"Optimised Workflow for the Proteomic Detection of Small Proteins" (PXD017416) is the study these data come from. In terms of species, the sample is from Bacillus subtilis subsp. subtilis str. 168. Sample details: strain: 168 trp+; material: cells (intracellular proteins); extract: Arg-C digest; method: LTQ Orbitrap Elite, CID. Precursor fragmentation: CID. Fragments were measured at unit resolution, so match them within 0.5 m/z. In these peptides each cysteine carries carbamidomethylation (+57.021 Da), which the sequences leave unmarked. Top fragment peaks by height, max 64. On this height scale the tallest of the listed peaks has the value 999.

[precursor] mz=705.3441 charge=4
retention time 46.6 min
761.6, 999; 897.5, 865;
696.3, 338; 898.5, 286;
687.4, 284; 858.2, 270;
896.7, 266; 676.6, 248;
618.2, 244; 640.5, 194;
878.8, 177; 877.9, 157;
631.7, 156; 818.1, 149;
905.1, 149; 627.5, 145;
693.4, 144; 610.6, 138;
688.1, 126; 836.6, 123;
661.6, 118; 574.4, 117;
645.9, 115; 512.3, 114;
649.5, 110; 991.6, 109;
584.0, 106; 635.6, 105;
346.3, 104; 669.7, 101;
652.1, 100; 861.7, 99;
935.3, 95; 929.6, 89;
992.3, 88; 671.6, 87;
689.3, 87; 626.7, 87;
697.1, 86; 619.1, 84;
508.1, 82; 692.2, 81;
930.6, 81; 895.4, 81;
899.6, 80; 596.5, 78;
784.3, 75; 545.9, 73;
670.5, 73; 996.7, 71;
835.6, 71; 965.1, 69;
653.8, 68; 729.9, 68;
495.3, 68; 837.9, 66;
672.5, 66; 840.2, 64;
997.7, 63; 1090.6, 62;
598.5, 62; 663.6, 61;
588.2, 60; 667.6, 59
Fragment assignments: y13 2+ = 761.6, y13 3+ = 508.1, y14 2+ = 818.1, y15 2+ = 861.7, y16 2+ = 905.1, b11 2+ = 649.5, y7 or b7 = 897.5
Candidates:
1. MDEYEKTLSSIIGVQQVPEEETHR - 90%
Monoisotopic mass: 2817.3491 Da
Precursor mass error: -0.6 ppm
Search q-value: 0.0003
Source protein: UTP--glucose-1-phosphate uridylyltransferase (gtaB, Q05852)
Organism: Bacillus subtilis
Precursor neutral mass: 2817.347 Da